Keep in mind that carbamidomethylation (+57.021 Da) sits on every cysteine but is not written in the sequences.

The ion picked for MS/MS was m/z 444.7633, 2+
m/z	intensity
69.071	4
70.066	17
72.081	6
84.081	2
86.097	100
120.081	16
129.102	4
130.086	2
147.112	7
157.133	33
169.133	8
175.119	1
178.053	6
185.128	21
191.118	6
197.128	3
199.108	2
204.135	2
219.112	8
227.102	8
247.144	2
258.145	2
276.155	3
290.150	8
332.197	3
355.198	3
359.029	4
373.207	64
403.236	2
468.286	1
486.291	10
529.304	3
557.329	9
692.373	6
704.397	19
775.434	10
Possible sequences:
1. IAFALPEK (secure)
Molecular formula: C43H69N9O11
Error: +0.4 ppm
Matched intensity: 88%
Backbone bonds with an ion: 7 of 7
Measured neutral mass: 887.512 Da
What each peak is:
| m/z | ion |
|---|---|
| 147.112 | y1 |
| 276.155 | y2 |
| 373.207 | y3 |
| 486.291 | y4 |
| 557.329 | y5 |
| 704.397 | y6 |
| 775.434 | y7 |
| 185.128 | b2 |
| 332.197 | b3 |
| 403.236 | b4 |
| 129.102 | y1-H2O |
| 130.086 | y1-NH3 |
| 258.145 | y2-H2O |
| 355.198 | y3-H2O |
| 157.133 | a2 |
| 191.118 | int. AF-CO |
| 199.108 | int. PE-CO |
| 219.112 | int. AF |
| 227.102 | int. PE |
| 290.150 | int. AFA |
| 70.066 | imm. P |
| 84.081 | imm. K-NH3 |
| 86.097 | imm. L/I |
| 120.081 | imm. F |

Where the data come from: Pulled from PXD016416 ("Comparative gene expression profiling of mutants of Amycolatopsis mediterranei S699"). This one is from Amycolatopsis mediterranei S699. Recorded for this sample: material: cells. Proteins were proteolysed with trypsin. Instrument for these spectra: Q Exactive.